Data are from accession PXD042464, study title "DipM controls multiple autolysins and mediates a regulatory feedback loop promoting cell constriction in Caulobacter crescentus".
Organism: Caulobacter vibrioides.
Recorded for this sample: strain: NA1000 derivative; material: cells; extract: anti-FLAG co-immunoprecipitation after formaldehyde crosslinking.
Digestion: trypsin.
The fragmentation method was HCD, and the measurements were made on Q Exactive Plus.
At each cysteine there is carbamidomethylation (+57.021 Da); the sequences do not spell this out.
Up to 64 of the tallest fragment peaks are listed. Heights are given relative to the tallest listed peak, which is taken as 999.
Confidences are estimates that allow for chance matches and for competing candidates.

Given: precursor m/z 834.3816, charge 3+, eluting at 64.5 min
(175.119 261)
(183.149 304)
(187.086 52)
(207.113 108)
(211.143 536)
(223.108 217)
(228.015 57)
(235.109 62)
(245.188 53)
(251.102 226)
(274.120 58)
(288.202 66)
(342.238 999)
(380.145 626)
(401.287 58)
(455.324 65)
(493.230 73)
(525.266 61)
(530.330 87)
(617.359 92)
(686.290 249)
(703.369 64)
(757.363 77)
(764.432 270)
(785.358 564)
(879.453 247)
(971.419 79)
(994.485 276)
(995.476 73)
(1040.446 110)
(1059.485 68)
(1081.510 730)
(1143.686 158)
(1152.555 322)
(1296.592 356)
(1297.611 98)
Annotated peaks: 175.12 = y1 +R; 288.20 = y2 +L; 401.29 = y3 +L; 530.33 = y4 +E; 617.36 = y5 +S; 764.43 = y6 +F; 879.45 = y7 +D; 994.49 = y8 +D; 1081.51 = y9 +S; 1152.56 = y10 +A; 1296.59 = y12 +GS; 235.11 = b2 +AY; 686.29 = b6; 785.36 = b7 +V; 1040.45 = b9-H2O; 207.11 = a2; 757.36 = a7; 274.12 = internal WS
Leading candidate: AYEHNAVWSFGSASDDFSELLR
Conf.: very high, 99%
Modifications: none
Theoretical neutral mass: 2500.1295 Da
Share of listed intensity explained: 51%
Backbone bonds with an ion: 14 of 21
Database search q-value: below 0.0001
Protein: Tetratricopeptide repeat family protein (CCNA_00637, A0A0H3C7F7)
Position in protein: 210-231
Precursor neutral mass: 2500.123 Da